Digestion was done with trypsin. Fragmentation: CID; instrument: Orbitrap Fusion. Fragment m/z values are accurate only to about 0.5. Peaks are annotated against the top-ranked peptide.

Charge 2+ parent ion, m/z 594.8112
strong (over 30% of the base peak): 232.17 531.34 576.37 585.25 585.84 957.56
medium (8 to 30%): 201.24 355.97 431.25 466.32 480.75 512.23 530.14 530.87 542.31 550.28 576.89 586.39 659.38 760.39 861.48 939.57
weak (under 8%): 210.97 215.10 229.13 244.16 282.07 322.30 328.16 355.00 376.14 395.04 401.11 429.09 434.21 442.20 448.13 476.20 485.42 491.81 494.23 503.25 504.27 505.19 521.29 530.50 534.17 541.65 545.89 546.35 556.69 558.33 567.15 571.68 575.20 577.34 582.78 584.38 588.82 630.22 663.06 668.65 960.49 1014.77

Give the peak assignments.
232.17 is y2 +GR, 434.21 is y4 +SD, 531.34 is y5 +P, 659.38 is y6 +K, 760.39 is y7 +T, 861.48 is y8 +T, 431.25 is y8^2, 960.49 is y9 +V, 480.75 is y9^2, 229.13 is b2 +EV, 328.16 is b3 +V, 957.56 is b9, 215.10 is y2-NH3, 512.23 is b5-H2O, 939.57 is b9-H2O, 201.24 is a2, 530.14 is y10^2 or b5, 585.84 is parent-H2O^2

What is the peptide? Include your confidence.
EVVTTKPSDGR
Posterior probability: 99%
Not ruled out: none found

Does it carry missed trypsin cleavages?
No missed sites.

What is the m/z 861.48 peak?
m/z 861.48, ion y8, the last 8 residues (TTKPSDGR), charge 1+.

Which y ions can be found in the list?
y2, y4, y5, y6, y7, y8 and y9.

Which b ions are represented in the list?
b2, b3 and b9.